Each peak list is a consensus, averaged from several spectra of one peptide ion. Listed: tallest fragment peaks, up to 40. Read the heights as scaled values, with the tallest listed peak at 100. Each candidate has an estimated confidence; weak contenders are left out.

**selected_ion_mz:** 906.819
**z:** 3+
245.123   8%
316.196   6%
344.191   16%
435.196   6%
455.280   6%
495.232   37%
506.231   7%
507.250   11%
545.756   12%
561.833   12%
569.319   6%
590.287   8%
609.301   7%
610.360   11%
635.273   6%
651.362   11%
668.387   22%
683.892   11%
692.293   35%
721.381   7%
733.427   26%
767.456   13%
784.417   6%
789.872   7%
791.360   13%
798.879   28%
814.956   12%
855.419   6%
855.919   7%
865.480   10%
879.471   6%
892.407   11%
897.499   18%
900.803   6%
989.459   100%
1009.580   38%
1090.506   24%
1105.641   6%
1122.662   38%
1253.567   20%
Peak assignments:
ion	m/z
internal-PF	245.123
internal-PFV	344.191
y(3)	435.196
b(4)	455.280
y(9)++	495.232
y(4)	506.231
internal-PFVY	507.250
y(10)++	545.756
b(5)	569.319
y(5)	635.273
b(6)-NH3	651.362
b(6)	668.387
y(6)	692.293
b(7)	767.456
y(14)-H2O++	789.872
y(7)	791.360
y(14)++	798.879
y(15)++	855.419
y(15)++ 13C	855.919
b(8)-NH3	879.471
y(8)	892.407
precursor-H2O+++	900.803
y(9)	989.459
b(9)	1009.580
y(10)	1090.506
b(10)-NH3	1105.641
b(10)	1122.662
y(11)	1253.567
Potential peptides:
1) LLIDNVVELLPFVYTPTVGEAC[Carbamidomethyl]QK: 99%
PTMs: carbamidomethylation on C22
Formula: C125H200N28O37S
Explained intensity: 79%
Backbone bonds with an ion: 15 of 23
Protein's organism: Zea mays

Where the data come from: Sample: Zea mays. Dissociation method: CID.